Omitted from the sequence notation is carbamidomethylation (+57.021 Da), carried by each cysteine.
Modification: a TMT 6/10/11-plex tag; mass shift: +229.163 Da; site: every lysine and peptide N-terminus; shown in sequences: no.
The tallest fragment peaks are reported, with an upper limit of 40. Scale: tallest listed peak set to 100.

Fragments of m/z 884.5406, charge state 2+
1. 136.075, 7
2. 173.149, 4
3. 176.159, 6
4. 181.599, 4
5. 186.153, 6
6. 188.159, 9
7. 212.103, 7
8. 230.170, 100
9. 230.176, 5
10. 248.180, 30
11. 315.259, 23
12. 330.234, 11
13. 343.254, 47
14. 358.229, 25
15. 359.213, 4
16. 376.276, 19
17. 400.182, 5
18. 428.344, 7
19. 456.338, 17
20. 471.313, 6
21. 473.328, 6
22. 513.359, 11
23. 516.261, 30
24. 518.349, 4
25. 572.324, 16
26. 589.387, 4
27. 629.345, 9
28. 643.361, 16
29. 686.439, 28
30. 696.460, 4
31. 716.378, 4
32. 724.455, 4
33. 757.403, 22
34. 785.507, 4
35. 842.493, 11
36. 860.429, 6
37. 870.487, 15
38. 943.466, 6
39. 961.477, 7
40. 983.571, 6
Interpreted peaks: 376.276 y1, 589.387 y4, 686.439 y5, 785.507 y6, 358.229 b1, 471.313 b2, 643.361 b4, 757.403 b5, 870.487 b6, 983.571 b7, 330.234 a1, 842.493 a6, 212.103 internal PGG, 400.182 internal IGDN, 230.170 intact tag
Rank 1: QIGDNLIVPGGVK
Reliability: very strong
Modified residues: only the fixed ones; Theoretical neutral mass: 1767.0660 Da; Intensity explained: 50%; Backbone bonds with an ion: 9 of 12; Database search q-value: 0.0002; Protein: Dihydropyrimidinase-related protein 3 (Dpysl3, Q62952); Protein's organism: Rattus norvegicus; Neutral mass: 1767.067 Da

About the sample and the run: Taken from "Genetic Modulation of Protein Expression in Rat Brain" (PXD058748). The biological source of the sample is Rattus norvegicus. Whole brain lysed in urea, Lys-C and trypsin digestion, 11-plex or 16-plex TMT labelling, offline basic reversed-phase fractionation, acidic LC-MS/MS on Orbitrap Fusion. Sample details: material: whole brain. Proteins were cut into peptides with trypsin. Acquisition: HCD on Orbitrap Fusion.